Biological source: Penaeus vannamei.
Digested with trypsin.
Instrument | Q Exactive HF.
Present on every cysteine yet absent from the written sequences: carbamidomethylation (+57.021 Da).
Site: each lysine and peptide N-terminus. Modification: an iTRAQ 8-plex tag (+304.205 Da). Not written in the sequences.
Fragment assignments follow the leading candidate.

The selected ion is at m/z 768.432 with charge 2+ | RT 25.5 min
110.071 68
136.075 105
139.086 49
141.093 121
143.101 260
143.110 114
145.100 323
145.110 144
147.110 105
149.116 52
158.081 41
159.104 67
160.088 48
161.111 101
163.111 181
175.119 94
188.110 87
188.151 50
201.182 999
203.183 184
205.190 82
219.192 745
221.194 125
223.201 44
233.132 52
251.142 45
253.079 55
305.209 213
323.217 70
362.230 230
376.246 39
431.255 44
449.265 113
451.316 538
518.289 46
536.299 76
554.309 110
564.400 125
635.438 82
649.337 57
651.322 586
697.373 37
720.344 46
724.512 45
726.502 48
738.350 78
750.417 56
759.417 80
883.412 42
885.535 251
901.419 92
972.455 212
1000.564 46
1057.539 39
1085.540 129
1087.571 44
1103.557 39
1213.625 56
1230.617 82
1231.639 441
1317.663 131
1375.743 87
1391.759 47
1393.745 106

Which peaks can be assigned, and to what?
Imm-Y = 136.075; tag ion = 305.209; b1 = 362.230; b2-18 = 431.255; b2 = 449.265; y1 = 451.316; b3-18 = 518.289; b3 = 536.299; y2 = 564.400; y3 = 635.438; b4 = 651.322; b5-18 = 720.344; b5 = 738.350; parent-18^2 = 759.417; b6-18 = 883.412; y5 = 885.535; b6 = 901.419; b7 = 972.455; y6 = 1000.564; a8 = 1057.539; b8 = 1085.540

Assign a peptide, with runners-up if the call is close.
GSSN(deam)SYAIK [confident]